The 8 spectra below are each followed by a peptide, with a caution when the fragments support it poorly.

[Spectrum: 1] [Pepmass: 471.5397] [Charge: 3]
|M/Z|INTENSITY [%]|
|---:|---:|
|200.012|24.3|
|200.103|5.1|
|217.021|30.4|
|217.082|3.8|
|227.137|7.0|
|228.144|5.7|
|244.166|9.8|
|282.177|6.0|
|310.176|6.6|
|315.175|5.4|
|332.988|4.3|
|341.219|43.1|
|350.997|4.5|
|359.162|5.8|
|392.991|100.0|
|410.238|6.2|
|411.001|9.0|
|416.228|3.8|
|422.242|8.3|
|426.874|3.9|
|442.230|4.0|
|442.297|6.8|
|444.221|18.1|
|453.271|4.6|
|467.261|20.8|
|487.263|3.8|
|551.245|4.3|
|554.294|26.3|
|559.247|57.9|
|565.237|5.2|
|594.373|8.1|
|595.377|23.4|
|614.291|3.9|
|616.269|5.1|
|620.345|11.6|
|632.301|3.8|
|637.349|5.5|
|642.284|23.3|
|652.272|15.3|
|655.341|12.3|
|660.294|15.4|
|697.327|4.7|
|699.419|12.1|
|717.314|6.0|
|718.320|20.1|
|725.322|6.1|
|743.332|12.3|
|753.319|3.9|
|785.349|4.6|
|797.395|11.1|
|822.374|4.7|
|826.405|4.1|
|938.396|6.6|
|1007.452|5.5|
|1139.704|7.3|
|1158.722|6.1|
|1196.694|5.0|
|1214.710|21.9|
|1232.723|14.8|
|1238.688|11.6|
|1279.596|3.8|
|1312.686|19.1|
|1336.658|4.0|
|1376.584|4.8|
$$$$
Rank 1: RASEDTTSGS[+79.9663]PPK, 0.99
Neutral mass: 1411.597 Da
Annotation: [(227.137, "y_2-NH3"), (228.144, "b_2"), (244.166, "y_2"), (315.175, "b_3"), (341.219, "y_3"), (410.238, "y_4-H3PO4"), (416.228, "a_4"), (444.221, "b_4"), (467.261, "y_5-H3PO4"), (554.294, "y_6-H3PO4"), (559.247, "b_5"), (565.237, "y_5"), (632.301, "a_6"), (642.284, "b_6-H2O"), (652.272, "y_6"), (655.341, "y_7-H3PO4"), (660.294, "b_6"), (743.332, "b_7-H2O"), (753.319, "y_7")]

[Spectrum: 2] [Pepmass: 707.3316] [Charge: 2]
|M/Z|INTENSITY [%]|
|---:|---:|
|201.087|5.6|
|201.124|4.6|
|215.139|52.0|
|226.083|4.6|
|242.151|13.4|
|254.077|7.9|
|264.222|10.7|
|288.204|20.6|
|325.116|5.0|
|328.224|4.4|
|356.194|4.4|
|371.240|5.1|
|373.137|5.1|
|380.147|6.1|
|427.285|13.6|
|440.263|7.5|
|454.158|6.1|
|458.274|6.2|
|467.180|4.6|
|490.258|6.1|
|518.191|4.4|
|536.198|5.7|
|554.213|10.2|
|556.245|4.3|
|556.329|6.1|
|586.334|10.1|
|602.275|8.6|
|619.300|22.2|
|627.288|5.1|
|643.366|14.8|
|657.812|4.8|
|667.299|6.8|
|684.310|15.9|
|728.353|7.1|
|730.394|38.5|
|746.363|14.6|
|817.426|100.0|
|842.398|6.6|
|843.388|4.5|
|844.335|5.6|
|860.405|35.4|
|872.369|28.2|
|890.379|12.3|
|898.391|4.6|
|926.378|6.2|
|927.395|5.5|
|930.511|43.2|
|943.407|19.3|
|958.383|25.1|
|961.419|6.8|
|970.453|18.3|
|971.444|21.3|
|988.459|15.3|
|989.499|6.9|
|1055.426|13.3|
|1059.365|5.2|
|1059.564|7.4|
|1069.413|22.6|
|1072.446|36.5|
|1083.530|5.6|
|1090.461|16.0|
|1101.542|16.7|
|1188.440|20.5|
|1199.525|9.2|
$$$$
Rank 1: TLIQNC[+57.0215]GAST[+79.9663]IR, 0.85 / TLIQNC[+57.0215]GAS[+79.9663]TIR, 0.15
The doubt is over which residue is modified.
Neutral mass: 1412.649 Da
Annotation, taking the likeliest candidate: [(215.139, "b_2"), (288.204, "y_2"), (328.224, "b_3"), (356.194, "int(IQN)"), (371.240, "y_3-H3PO4"), (458.274, "y_4-H3PO4"), (556.245, "y_4"), (586.334, "y_6-H3PO4"), (627.288, "y_5"), (684.310, "y_6"), (746.363, "y_7-H3PO4"), (844.335, "y_7"), (860.405, "y_8-H3PO4"), (958.383, "y_8"), (988.459, "y_9-H3PO4"), (1069.413, "y_9-NH3"), (1101.542, "y_10-H3PO4"), (1199.525, "y_10")]

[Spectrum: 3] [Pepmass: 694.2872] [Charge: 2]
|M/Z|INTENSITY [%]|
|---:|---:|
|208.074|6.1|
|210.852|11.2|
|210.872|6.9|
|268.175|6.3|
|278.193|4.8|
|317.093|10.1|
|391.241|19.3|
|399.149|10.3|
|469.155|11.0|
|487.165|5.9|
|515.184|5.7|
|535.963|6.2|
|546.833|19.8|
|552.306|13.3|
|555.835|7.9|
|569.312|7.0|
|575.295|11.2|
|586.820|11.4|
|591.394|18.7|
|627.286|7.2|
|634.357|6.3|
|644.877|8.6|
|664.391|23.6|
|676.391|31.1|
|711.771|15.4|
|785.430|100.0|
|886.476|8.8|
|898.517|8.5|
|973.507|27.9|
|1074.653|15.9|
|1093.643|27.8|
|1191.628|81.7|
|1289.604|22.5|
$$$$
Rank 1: S[+79.9663]SC[+57.0215]STPLSQANR, 0.50 / SS[+79.9663]C[+57.0215]STPLSQANR, 0.40
The doubt is over which residue is modified.
Neutral mass: 1386.560 Da
Annotation, taking the likeliest candidate: [(317.093, "b_3-H3PO4"), (575.295, "y_5"), (785.430, "y_7"), (886.476, "y_8"), (973.507, "y_9")]

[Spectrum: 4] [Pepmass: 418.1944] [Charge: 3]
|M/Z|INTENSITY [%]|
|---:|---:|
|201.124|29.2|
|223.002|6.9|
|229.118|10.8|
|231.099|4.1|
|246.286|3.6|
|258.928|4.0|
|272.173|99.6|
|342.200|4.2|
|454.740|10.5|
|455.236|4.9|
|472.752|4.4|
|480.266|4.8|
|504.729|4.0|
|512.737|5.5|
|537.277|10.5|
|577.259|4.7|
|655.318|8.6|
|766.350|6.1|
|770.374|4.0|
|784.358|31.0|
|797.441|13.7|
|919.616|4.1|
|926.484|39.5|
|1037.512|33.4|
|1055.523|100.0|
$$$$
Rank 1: VEENSVRS[+79.9663]PR, 0.95
Neutral mass: 1251.561 Da
Annotation: [(201.124, "a_2"), (229.118, "b_2"), (272.173, "y_2"), (342.200, "y_6-H3PO4++"), (512.737, "y_8++"), (577.259, "y_9++"), (797.441, "y_7-H3PO4"), (926.484, "y_8-H3PO4"), (1055.523, "y_9-H3PO4")]

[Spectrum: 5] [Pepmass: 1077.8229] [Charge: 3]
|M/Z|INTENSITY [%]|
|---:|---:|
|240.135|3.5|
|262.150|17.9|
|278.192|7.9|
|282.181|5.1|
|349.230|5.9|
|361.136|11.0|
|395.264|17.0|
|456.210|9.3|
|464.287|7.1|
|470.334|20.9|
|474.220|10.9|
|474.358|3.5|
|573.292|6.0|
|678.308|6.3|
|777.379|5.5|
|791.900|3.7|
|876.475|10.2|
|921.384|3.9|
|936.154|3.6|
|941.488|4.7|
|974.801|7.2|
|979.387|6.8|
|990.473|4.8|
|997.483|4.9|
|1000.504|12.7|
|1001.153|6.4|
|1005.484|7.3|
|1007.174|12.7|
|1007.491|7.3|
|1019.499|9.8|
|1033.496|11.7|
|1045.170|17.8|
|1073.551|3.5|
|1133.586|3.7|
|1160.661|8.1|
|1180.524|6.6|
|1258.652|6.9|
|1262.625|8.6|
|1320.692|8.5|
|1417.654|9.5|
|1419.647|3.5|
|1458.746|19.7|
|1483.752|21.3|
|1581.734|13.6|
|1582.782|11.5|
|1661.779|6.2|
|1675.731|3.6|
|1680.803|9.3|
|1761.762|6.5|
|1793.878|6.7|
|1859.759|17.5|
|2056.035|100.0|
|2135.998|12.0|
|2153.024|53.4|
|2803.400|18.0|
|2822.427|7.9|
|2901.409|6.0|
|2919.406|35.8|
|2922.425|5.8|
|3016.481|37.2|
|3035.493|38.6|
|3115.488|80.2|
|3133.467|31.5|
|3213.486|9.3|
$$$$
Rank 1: GSS[+79.9663]PSIRPIQGSQGSSS[+79.9663]PVEKEVVEATDSR, 0.35 / GS[+79.9663]SPSIRPIQGSQGSSS[+79.9663]PVEKEVVEATDSR, 0.10 / GSS[+79.9663]PSIRPIQGSQGS[+79.9663]SSPVEKEVVEATDSR, 0.10 / GSS[+79.9663]PSIRPIQGSQGSS[+79.9663]SPVEKEVVEATDSR, 0.05
The doubt is over which residue is modified.
Neutral mass: 3230.447 Da
Annotation, taking the likeliest candidate: [(262.150, "y_2"), (678.308, "y_6"), (777.379, "y_7"), (1005.484, "y_9"), (1045.170, "precursor-H3PO4+++"), (1133.586, "y_10"), (1262.625, "y_11"), (1419.647, "b_27-NH3++"), (1458.746, "y_13"), (1675.731, "b_17-H3PO4"), (2822.427, "y_27-H3PO4")]

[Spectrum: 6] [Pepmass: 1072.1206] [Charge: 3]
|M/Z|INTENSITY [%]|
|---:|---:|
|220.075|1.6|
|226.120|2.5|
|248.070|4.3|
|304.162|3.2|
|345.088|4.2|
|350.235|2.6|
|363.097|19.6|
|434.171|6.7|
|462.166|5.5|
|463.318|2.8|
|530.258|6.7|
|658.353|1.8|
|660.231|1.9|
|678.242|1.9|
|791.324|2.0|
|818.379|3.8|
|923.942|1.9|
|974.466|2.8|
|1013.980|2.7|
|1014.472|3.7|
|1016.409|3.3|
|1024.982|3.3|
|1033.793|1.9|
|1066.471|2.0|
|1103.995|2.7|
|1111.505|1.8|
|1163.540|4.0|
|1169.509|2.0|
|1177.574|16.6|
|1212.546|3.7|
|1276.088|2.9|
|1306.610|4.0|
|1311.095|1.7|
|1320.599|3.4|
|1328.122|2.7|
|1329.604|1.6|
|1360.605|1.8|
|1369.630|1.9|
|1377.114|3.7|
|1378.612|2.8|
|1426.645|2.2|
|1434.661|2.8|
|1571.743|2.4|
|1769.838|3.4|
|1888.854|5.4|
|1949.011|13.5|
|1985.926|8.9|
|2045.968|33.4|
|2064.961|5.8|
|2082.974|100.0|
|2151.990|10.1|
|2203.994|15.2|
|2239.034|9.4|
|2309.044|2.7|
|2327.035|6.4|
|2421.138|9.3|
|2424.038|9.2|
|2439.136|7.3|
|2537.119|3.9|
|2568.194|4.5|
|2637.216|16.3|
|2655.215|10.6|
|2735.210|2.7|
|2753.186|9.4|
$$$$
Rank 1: C[+57.0215]SDVSELSSS[+79.9663]PPGPYHQEPYVC[+57.0215]KPEER, 0.90 / C[+57.0215]SDVSELS[+79.9663]SSPPGPYHQEPYVC[+57.0215]KPEER, 0.05
The doubt is over which residue is modified.
Neutral mass: 3213.340 Da
Annotation, taking the likeliest candidate: [(220.075, "a_2"), (248.070, "b_2"), (304.162, "y_2"), (345.088, "b_3-H2O"), (363.097, "b_3"), (434.171, "a_4"), (462.166, "b_4"), (530.258, "y_4"), (658.353, "y_5"), (660.231, "b_6-H2O"), (678.242, "b_6"), (791.324, "b_7"), (818.379, "y_6"), (1163.540, "y_20-H3PO4++"), (1177.574, "y_9"), (1306.610, "y_10"), (1328.122, "y_23-H3PO4++"), (1426.645, "y_24++"), (1434.661, "y_11"), (1571.743, "y_12"), (1888.854, "y_15"), (1985.926, "y_16"), (2064.961, "y_17-H2O"), (2082.974, "y_17"), (2151.990, "y_18-H3PO4"), (2239.034, "y_19-H3PO4"), (2424.038, "y_20"), (2439.136, "y_21-H3PO4"), (2537.119, "y_21"), (2568.194, "y_22-H3PO4"), (2655.215, "y_23-H3PO4"), (2753.186, "y_23")]

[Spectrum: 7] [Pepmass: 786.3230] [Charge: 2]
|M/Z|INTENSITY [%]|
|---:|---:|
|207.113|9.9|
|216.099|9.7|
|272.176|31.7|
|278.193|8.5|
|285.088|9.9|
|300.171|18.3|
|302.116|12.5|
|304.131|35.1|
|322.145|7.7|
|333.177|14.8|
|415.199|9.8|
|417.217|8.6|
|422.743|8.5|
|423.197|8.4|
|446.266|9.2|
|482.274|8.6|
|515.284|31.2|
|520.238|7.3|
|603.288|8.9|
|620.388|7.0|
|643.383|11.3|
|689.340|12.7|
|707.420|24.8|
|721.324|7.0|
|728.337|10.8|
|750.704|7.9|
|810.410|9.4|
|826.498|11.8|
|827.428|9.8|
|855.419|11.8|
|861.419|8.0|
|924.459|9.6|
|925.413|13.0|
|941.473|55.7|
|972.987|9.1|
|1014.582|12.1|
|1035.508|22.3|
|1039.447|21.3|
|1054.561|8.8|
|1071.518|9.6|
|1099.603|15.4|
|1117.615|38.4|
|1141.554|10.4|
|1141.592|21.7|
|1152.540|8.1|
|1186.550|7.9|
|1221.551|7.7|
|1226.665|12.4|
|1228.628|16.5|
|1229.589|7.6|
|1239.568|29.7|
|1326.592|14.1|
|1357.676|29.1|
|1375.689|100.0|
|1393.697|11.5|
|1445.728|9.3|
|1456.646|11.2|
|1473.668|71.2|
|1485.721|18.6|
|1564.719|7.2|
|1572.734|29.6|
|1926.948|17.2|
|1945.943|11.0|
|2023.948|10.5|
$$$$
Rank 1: FSSINS[+79.9663]DKS[+79.9663]LGEK, 0.99
Neutral mass: 1570.631 Da
Annotation: [(207.113, "a_2"), (304.131, "b_3-H2O"), (322.145, "b_3"), (333.177, "y_3"), (417.217, "b_4-H2O"), (446.266, "y_4"), (515.284, "y_5-H3PO4"), (643.383, "y_6-H3PO4"), (861.419, "b_8-H3PO4"), (925.413, "y_8-H3PO4"), (1039.447, "y_9-H3PO4"), (1152.540, "y_10-H3PO4"), (1239.568, "y_11-H3PO4"), (1326.592, "y_12-H3PO4")]

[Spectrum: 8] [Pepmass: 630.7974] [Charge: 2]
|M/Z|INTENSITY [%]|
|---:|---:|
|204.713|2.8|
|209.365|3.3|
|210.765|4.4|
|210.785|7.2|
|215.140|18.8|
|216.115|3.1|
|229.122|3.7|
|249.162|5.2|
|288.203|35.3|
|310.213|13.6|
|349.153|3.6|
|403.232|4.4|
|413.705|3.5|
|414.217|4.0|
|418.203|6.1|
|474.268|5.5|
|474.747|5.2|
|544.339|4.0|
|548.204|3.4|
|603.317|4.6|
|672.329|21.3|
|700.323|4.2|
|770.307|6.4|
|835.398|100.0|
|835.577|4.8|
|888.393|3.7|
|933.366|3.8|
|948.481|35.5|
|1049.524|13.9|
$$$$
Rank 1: LTIYS[+79.9663]EADLR, 0.99
Neutral mass: 1259.580 Da
Annotation: [(215.140, "b_2"), (288.203, "y_2"), (310.213, "b_3-H2O"), (403.232, "y_3"), (418.203, "y_7-H3PO4++"), (474.268, "y_4"), (474.747, "y_8-H3PO4++"), (603.317, "y_5"), (672.329, "y_6-H3PO4"), (770.307, "y_6"), (835.398, "y_7-H3PO4"), (933.366, "y_7"), (948.481, "y_8-H3PO4"), (1049.524, "y_9-H3PO4")]

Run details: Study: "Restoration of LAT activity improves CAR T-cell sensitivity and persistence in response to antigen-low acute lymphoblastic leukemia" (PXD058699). The sample comes from Homo sapiens. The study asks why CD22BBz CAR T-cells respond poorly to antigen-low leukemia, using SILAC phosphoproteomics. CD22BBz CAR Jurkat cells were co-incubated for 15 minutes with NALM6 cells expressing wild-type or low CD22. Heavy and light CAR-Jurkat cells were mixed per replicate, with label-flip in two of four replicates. The digesting enzyme was trypsin. The experiment used Q Exactive HF-X as its mass spectrometer. Multiply charged fragments may be listed at their singly charged m/z, since the data were charge-deconvoluted.